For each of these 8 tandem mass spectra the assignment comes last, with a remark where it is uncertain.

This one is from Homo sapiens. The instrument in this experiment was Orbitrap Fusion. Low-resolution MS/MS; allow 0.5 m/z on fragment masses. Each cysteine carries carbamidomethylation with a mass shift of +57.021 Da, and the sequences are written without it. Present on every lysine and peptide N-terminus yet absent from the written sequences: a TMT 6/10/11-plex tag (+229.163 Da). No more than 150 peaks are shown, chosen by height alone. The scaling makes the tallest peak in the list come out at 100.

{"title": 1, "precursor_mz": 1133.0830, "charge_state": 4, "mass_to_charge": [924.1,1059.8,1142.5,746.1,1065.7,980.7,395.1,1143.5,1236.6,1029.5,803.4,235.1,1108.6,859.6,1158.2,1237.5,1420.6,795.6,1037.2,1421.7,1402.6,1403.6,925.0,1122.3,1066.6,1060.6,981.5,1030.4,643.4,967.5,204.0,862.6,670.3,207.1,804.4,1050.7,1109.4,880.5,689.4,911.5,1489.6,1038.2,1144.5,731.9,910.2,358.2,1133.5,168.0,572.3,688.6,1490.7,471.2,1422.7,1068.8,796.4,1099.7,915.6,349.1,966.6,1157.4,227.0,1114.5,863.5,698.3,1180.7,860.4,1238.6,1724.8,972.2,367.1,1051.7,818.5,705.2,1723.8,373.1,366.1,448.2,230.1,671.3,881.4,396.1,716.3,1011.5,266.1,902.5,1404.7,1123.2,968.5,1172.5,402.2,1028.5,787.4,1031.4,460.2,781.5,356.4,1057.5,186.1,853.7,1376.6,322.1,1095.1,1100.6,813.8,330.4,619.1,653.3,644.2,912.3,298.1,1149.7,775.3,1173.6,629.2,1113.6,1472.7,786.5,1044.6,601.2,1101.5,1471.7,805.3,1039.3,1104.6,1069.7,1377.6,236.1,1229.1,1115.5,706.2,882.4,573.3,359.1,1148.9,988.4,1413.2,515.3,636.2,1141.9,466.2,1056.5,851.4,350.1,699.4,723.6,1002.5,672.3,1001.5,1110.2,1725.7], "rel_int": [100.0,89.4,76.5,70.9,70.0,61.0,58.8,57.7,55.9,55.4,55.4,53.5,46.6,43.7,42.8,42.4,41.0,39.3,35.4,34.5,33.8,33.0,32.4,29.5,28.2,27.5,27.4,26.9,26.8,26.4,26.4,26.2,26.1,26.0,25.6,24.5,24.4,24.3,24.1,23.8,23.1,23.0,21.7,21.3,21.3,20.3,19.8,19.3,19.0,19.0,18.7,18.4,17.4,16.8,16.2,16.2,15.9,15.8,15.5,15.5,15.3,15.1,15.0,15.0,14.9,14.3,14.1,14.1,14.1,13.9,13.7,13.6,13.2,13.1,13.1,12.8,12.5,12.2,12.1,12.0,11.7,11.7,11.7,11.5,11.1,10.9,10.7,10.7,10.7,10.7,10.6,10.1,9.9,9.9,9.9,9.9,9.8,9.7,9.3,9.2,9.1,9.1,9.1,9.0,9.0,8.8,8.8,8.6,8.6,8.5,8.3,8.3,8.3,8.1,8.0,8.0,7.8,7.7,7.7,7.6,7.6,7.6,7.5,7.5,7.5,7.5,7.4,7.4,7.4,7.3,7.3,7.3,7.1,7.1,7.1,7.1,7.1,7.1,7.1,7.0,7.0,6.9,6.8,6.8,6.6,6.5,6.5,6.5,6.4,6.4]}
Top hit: QLTACPELPHNVQEILGLAPPAEPHS[Phospho]PSPTASPLPLSPTR - low, 60%; else QLTACPELPHNVQEILGLAPPAEPHSPS[Phospho]PTASPLPLSPTR - very low, 35%
Annotation (best match):
924.1 b14^2
1059.8 y20^2 or y21-H3PO4^2
1142.5 b8
746.1 b11^2
1065.7 b17^2
980.7 b15^2
1143.5 b8+i
1236.6 y12
1029.5 b7
803.4 b5
859.6 b13^2
1237.5 y12+i
1420.6 y14
795.6 b12^2
1037.2 b16^2 or b26^3
1421.7 y14+i
1122.3 b18^2
1030.4 b7+i
643.4 b4
967.5 y9
670.3 y6
804.4 b5+i
880.5 y8
911.5 y17^2
358.2 b1
572.3 b3
471.2 b2
1724.8 y16
1723.8 y17-H3PO4
373.1 y3
671.3 y6+i
881.4 y8+i
968.5 y9+i
460.2 y4
1376.6 b10
1095.1 y22-H3PO4^2
653.3 y6-NH3
644.2 b4+i
1472.7 b11-H2O
1471.7 b25^2
1377.6 b10+i
1229.1 y24^2
359.1 b1+i
1001.5 a7
1725.7 y16+i

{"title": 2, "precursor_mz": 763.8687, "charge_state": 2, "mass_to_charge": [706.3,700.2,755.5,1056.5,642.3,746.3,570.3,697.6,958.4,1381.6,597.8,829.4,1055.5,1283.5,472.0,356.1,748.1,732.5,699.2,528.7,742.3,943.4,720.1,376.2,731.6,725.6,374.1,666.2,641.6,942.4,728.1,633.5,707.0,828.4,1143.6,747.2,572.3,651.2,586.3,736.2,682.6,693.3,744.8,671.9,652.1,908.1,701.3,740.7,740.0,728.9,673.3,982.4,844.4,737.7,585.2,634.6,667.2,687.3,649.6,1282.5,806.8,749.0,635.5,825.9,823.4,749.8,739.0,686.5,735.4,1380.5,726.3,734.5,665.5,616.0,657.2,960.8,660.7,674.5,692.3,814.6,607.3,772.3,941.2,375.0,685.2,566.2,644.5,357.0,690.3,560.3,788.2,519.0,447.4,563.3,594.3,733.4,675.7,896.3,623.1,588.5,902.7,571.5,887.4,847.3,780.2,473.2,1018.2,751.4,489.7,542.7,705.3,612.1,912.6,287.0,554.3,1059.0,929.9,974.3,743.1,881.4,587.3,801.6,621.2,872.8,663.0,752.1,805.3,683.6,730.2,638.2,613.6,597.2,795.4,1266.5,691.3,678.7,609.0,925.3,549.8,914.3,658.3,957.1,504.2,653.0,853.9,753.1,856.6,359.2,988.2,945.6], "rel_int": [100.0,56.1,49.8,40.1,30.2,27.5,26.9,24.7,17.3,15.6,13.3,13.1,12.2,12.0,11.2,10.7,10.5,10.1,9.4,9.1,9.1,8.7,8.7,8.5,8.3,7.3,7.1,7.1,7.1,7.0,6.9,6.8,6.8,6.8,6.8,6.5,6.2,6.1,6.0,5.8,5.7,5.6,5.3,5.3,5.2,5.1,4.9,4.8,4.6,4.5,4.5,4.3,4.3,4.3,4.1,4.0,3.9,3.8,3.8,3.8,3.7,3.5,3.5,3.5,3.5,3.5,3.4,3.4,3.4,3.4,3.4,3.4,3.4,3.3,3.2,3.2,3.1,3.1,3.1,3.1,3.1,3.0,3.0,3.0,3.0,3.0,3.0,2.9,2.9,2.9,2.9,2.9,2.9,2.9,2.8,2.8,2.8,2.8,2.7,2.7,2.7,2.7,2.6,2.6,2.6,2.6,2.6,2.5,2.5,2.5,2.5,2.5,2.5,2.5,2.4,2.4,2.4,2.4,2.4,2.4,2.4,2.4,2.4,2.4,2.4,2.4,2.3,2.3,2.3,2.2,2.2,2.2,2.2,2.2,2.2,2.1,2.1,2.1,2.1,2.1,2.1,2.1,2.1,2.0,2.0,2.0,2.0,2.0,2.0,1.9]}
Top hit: no peptide assigned

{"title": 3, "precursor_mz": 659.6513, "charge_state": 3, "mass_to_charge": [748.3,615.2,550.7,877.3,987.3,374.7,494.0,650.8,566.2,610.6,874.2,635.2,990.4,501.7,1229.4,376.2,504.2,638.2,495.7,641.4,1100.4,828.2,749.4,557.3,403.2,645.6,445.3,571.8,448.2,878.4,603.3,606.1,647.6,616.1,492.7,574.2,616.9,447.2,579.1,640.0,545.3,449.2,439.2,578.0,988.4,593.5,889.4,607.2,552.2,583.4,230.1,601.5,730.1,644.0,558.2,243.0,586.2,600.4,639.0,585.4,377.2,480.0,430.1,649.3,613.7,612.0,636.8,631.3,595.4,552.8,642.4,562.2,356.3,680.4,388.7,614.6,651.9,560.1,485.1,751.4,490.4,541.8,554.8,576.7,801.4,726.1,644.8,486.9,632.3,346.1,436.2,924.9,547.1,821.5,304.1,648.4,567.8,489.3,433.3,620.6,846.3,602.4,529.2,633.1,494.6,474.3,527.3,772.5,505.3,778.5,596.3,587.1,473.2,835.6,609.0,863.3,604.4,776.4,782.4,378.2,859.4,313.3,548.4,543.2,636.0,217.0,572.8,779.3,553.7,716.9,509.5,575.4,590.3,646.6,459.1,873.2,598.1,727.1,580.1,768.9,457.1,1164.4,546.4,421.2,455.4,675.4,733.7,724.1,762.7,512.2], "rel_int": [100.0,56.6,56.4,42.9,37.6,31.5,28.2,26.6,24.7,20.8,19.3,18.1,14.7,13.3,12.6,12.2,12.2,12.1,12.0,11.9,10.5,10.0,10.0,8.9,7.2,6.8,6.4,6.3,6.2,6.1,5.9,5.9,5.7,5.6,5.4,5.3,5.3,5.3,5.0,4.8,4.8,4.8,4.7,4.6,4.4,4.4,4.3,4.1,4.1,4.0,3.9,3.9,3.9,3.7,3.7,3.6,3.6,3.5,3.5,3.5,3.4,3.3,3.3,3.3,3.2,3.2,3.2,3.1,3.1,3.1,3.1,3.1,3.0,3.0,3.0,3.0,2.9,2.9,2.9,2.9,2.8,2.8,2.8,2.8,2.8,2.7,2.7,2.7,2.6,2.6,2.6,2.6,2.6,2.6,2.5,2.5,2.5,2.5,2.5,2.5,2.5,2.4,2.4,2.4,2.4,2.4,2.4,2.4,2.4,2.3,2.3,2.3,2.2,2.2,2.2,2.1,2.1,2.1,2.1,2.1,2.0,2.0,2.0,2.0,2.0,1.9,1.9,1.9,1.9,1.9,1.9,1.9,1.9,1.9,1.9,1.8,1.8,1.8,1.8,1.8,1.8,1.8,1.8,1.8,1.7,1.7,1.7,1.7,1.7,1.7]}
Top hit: SSSTS[Phospho]DILEPFTVER - very low, 25%; else S[Phospho]SSTSDILEPFTVER - very low, 20%; else SSS[Phospho]TSDILEPFTVER - very low, 20%; else SS[Phospho]STSDILEPFTVER - very low, 20%
Annotation (best match):
748.3 y6
615.2 b9^2
550.7 b8^2
877.3 y7
987.3 b7
374.7 y6^2
494.0 b7^2
566.2 b9-H3PO4^2
874.2 b6
990.4 y8
501.7 b8-H3PO4^2
1229.4 b9
376.2 a2
504.2 y4
495.7 y8^2
1100.4 b8
828.2 b13-H2O^2
749.4 y6+i
878.4 y7+i
574.2 b4-H2O
988.4 b7+i
889.4 b7-H3PO4
304.1 y2
505.3 y4+i
473.2 b3-H2O
575.4 b4-H2O+i

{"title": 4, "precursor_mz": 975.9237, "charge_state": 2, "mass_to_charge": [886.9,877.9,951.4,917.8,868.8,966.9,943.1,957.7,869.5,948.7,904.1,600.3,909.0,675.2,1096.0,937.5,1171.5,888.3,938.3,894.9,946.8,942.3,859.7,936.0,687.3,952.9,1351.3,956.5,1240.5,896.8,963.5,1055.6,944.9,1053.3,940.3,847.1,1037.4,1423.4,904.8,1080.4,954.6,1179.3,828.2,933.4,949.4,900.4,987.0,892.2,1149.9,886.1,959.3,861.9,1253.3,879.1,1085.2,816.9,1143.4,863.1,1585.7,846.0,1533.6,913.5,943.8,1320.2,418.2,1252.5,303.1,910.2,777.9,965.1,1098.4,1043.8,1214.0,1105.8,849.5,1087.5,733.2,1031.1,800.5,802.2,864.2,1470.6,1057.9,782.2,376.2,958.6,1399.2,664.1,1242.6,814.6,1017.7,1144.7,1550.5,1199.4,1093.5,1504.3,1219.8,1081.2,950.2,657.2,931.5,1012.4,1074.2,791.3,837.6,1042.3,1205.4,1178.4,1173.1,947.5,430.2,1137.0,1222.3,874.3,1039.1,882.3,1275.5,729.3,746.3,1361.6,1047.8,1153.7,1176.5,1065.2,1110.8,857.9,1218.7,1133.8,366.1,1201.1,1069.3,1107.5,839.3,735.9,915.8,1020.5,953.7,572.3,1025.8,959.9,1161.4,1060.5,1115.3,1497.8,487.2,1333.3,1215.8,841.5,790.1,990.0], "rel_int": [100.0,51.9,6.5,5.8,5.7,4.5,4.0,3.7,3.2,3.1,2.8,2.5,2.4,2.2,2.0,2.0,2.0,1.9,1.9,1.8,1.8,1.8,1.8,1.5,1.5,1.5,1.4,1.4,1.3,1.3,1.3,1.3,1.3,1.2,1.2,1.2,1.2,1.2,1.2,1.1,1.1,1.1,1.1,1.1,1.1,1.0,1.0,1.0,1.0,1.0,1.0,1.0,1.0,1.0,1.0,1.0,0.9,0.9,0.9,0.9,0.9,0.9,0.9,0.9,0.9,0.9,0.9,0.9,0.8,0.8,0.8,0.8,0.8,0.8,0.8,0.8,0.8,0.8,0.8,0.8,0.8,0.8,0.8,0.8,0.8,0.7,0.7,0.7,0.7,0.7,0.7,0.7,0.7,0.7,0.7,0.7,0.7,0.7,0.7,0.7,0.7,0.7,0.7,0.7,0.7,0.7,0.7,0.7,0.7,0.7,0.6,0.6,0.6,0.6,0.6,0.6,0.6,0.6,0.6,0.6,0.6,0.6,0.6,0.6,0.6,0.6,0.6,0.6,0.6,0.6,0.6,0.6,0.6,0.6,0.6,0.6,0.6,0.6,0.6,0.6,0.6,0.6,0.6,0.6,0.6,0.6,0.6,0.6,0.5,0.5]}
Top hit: no confident match

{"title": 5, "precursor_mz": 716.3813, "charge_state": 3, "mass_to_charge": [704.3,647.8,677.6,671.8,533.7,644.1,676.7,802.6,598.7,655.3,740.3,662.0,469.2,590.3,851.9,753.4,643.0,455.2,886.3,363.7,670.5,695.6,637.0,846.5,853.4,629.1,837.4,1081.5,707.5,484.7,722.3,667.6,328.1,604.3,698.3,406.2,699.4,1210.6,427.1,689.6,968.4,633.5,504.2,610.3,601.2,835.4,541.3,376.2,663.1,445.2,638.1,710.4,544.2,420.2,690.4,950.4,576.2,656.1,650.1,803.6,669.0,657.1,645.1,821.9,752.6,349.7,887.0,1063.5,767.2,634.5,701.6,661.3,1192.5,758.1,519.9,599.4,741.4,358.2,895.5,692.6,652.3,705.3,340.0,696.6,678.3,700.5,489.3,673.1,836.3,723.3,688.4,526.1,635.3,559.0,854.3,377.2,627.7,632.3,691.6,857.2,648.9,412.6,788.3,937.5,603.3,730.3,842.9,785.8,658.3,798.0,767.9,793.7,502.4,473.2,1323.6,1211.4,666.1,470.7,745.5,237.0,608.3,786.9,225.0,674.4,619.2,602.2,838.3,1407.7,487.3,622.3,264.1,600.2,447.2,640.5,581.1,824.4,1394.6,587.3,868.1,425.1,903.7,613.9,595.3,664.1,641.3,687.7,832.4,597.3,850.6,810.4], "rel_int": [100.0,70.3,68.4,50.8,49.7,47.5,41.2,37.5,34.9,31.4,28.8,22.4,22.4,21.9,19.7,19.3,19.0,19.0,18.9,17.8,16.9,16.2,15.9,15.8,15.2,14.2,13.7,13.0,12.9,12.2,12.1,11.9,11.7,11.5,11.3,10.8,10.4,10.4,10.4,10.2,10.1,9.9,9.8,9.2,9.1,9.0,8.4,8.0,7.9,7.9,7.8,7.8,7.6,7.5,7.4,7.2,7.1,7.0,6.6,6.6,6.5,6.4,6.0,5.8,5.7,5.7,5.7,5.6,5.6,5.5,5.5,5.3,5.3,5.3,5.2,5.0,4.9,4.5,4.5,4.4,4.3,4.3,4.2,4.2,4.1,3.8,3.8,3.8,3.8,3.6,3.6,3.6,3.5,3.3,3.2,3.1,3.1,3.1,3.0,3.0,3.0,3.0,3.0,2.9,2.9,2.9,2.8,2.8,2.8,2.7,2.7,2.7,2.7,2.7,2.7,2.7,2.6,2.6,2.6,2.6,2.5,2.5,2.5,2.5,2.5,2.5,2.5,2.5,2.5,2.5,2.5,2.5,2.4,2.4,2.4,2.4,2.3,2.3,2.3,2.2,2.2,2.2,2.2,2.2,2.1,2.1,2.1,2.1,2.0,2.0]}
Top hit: SRLS[Phospho]AIEIDIPVVSHTT - low, 50%; else S[Phospho]RLSAIEIDIPVVSHTT - low, 45%
Annotation (best match):
704.3 b10^2
647.8 b9^2
533.7 b7^2
644.1 b16-H3PO4^3
676.7 b16^3
802.6 b12^2
598.7 b9-H3PO4^2
655.3 b4-H3PO4 or b10-H3PO4^2
740.3 y7
469.2 b6^2
590.3 b8^2
851.9 b13^2
643.0 y6 or b15^3
455.2 b2-H2O
886.3 b14-H2O^2
363.7 b5-H3PO4^2
695.6 b10-H2O^2
846.5 b14-H3PO4^2
853.4 y8
1081.5 y10
484.7 y9^2 or b7-H3PO4^2
722.3 y7-H2O
328.1 b4-H3PO4^2
698.3 y13^2
1210.6 y11
427.1 y8^2 or y4-H2O
968.4 y9 or b7-H3PO4
541.3 y10^2 or b8-H3PO4^2
544.2 y5
741.4 y7+i
358.2 y3
723.3 y7-H2O+i
854.3 y8+i
937.5 b6
473.2 b2
1323.6 y12
1211.4 y11+i
1407.7 b10
824.4 b5

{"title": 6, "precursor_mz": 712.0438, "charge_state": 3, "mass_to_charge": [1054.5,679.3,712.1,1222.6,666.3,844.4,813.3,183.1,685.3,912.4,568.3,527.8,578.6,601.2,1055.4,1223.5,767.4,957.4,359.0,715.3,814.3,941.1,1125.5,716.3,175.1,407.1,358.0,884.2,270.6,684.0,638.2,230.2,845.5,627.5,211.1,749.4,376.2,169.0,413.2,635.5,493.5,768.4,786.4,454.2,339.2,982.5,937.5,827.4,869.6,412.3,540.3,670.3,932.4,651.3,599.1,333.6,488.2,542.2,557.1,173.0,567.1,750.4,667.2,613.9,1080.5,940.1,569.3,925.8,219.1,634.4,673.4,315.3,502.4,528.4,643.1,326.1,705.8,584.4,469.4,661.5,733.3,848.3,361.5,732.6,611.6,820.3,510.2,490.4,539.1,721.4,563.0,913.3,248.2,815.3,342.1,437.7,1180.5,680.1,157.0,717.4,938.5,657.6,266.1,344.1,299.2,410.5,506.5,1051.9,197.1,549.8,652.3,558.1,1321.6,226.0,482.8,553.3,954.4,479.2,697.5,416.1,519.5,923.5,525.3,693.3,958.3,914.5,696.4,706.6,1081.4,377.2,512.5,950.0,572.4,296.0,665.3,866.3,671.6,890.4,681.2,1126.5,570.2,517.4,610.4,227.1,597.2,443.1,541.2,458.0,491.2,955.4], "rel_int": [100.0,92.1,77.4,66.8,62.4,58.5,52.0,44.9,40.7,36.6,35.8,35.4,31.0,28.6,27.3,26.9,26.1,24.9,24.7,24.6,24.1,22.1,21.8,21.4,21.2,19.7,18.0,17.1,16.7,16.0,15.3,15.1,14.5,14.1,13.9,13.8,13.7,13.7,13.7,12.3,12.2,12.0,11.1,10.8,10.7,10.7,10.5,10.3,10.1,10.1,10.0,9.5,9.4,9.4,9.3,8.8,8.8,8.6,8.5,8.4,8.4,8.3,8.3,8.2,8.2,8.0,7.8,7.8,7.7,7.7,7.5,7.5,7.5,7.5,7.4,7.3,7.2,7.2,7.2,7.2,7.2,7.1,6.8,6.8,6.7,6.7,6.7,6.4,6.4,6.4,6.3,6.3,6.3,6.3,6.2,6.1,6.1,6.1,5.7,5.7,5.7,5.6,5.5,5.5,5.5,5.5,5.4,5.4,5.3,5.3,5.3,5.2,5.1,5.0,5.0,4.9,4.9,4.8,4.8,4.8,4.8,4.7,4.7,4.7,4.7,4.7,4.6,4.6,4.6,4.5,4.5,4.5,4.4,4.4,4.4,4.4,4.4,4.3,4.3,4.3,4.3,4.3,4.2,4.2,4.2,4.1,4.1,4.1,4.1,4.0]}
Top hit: LS[Phospho]GVM[Oxidation]VPAPIQDLEALR - high, 99%
Chemical formula: C88[13C]4H158N22[15N]O30PS; Calculated mass: 2133.1108 Da; Order not fixed by the main ion series: L1-S2, E14-L16
Annotation:
1054.5 y9
679.3 parent-H3PO4^3
1222.6 y11
666.3 b4
844.4 y7
813.3 b5
912.4 b6
568.3 b4-H3PO4
527.8 y9^2
601.2 y5
1055.4 y9+i
1223.5 y11+i
767.4 b12^2
957.4 y8
715.3 b5-H3PO4
1125.5 y10
716.3 y6
175.1 y1
638.2 a4
845.5 y7+i
982.5 b8-H3PO4
827.4 y7-NH3
540.3 b9-H3PO4^2
488.2 y4
567.1 b3
667.2 b4+i
1080.5 b8
569.3 b4-H3PO4+i
510.2 b2
913.3 b6+i
157.0 y1-H2O
717.4 y6+i
1321.6 y12
479.2 y8^2
958.3 y8+i
1081.4 b8+i
1126.5 y10+i

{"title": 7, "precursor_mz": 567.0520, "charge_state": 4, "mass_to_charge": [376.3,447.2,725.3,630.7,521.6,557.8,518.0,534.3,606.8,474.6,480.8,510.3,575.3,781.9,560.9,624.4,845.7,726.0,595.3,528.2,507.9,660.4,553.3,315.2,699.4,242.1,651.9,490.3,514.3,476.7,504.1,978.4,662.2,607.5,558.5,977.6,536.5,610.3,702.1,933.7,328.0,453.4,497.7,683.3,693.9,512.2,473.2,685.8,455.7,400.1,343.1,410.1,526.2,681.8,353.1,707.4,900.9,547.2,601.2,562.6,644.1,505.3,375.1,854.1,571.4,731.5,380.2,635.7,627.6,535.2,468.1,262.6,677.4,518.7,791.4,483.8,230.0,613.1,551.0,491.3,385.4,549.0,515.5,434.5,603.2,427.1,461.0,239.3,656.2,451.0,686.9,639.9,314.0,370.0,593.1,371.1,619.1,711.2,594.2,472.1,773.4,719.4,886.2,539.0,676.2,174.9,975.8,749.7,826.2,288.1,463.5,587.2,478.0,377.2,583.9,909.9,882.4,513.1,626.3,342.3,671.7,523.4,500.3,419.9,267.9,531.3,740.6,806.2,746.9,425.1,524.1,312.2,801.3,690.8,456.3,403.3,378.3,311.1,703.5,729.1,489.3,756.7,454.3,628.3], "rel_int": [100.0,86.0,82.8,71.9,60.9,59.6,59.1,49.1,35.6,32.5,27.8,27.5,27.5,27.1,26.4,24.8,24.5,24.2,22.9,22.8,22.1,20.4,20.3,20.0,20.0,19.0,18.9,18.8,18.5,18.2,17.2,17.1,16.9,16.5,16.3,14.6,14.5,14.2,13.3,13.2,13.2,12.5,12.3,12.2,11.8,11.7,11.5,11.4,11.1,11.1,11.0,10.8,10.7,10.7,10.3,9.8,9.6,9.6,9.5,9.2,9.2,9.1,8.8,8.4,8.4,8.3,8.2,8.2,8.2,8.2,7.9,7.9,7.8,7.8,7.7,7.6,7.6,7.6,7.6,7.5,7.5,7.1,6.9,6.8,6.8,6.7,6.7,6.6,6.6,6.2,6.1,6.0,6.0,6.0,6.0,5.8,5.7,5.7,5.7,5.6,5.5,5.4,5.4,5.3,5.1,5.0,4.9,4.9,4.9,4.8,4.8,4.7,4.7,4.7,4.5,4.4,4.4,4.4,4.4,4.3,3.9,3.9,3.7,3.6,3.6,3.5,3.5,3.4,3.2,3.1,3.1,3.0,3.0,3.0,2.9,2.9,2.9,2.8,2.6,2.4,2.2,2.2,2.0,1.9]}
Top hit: HSS[Phospho]TGDLLSLELQQAK - very low, 30%; else HSSTGDLLS[Phospho]LELQQAK - very low, 30%; else HS[Phospho]STGDLLSLELQQAK - very low, 25%; else HSST[Phospho]GDLLSLELQQAK - very low, 10%
Annotation (best match):
376.3 y1
447.2 y2
725.3 b11^2
575.3 y3
781.9 b12^2
560.9 b8^2
562.6 parent-H2O^4
377.2 y1+i
703.5 y4

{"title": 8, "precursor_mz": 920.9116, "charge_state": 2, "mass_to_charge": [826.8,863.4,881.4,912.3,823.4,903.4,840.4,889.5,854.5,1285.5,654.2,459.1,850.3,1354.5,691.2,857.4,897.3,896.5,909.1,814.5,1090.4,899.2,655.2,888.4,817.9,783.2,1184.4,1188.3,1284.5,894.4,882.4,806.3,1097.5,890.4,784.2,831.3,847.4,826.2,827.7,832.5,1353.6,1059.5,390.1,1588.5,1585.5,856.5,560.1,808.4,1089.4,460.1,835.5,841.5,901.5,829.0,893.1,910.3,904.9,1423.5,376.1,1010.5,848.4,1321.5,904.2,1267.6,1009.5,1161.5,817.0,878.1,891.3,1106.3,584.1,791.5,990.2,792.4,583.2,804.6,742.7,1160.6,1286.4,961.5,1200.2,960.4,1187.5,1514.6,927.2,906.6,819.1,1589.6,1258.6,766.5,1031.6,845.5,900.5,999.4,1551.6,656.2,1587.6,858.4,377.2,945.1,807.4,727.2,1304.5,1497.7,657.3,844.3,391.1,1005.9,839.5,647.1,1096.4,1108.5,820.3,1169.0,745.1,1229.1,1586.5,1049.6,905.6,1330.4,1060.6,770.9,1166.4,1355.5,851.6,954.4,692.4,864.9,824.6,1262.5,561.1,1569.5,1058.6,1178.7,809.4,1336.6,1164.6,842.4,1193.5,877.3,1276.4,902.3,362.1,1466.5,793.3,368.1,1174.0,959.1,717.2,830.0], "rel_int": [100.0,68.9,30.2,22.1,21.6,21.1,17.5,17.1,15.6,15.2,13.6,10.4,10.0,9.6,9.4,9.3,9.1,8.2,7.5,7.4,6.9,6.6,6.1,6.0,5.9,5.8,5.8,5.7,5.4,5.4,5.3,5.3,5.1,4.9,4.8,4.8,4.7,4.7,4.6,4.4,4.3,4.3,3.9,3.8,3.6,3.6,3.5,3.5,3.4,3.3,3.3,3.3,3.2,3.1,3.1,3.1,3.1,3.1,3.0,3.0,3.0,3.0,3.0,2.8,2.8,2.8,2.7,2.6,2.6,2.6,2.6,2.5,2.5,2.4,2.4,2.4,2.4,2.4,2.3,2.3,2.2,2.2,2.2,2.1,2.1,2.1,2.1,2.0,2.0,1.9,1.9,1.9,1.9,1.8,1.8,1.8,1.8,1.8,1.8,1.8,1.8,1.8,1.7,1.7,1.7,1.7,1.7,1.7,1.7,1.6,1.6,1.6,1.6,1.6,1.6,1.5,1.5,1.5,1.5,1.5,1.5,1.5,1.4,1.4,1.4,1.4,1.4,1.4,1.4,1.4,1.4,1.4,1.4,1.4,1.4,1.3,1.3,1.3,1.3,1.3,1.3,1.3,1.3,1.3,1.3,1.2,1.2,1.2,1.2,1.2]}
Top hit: not identified